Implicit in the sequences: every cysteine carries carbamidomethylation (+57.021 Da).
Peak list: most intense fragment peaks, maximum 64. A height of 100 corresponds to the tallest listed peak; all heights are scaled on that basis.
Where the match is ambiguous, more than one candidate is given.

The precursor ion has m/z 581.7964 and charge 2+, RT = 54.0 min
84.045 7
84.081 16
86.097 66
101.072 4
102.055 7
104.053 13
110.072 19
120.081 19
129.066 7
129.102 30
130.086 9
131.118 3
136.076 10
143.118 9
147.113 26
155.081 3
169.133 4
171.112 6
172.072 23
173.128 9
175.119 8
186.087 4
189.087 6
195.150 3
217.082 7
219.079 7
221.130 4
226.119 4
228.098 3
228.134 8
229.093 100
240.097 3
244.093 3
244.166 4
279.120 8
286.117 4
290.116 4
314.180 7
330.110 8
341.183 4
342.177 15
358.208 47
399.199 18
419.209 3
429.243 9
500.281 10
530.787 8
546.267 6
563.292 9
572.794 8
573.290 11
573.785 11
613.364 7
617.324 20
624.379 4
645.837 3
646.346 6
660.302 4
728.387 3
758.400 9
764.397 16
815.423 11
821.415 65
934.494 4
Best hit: (carb)-GAGLGFSTAPNK [99%]
PTMs: carbamylation on the N-terminus | Explained intensity: 69% | Cleavages seen: 8 of 11 | Source protein: Lysine-rich nucleolar protein 1 (KNOP1, Q1ED39) | Location: 431-442 | Measured neutral mass: 1161.578 Da
Matched peaks: 84.081: immonium K-NH3, 86.097: immonium L/I, 101.072: int(AG-CO), 120.081: immonium F, 129.066: int(AG), 129.102: y1-H2O, 130.086: y1-NH3, 143.118: int(GL-CO), 147.113: y1, 171.112: int(GL), 172.072: b2, 189.087: int(ST), 228.134: int(GLG), 229.093: b3, 314.180: a4, 341.183: y3-NH3, 342.177: b4, 358.208: y3, 399.199: b5, 429.243: y4, 546.267: b6, 572.794: prec-H2O++, 617.324: y6, 764.397: y7, 821.415: y8, 934.494: y9

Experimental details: Biological source: Homo sapiens. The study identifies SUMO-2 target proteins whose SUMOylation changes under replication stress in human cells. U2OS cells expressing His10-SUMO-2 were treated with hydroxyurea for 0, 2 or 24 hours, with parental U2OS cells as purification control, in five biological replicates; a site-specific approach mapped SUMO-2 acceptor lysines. Conditions of this sample: strain: U2OS; treatment: hydroxyurea; time: 2 h; extract: His10-SUMO-2 conjugate purification (denaturing). Protein digestion was performed with trypsin. Peptides were fragmented with HCD.